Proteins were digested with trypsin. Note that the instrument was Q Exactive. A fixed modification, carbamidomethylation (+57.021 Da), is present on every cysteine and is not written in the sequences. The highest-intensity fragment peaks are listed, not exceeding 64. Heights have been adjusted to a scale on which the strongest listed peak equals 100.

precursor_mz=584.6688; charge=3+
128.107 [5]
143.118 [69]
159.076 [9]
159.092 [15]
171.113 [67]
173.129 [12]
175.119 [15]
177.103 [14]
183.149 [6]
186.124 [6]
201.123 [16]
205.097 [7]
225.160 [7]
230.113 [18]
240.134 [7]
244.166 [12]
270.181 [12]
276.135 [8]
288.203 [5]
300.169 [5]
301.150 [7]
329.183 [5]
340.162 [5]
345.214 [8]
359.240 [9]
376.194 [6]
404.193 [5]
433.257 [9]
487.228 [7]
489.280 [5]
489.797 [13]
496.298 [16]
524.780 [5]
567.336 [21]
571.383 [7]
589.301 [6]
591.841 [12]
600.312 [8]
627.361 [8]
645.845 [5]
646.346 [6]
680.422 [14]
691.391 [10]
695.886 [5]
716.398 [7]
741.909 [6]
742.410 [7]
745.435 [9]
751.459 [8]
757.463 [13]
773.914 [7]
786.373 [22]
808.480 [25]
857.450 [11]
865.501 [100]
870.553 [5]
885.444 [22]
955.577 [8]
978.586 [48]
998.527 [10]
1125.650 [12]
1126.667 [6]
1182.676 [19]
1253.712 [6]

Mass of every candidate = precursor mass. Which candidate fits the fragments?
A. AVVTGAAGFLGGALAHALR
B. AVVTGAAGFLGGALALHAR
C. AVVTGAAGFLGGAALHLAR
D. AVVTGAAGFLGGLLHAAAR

Answer: A (AVVTGAAGFLGGALAHALR).

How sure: 0.99
Identified fragments:
ion	m/z
a2	143.118
internal TG	159.076
b2	171.113
internal VT-CO	173.129
y1	175.119
internal GF-CO	177.103
internal VT	201.123
internal GF	205.097
internal TGA	230.113
b3	270.181
internal AGF	276.135
y2	288.203
internal TGAA	301.150
internal VTGA	329.183
y3	359.240
y9++	433.257
y10++	489.797
y4	496.298
y5	567.336
y12++	591.841
y13++	627.361
y6	680.422
y15++	691.391
y16++	741.909
y16++ M+1	742.410
y7	751.459
y8	808.480
y9	865.501
y10	978.586
y11	1125.650
y12	1182.676
y13	1253.712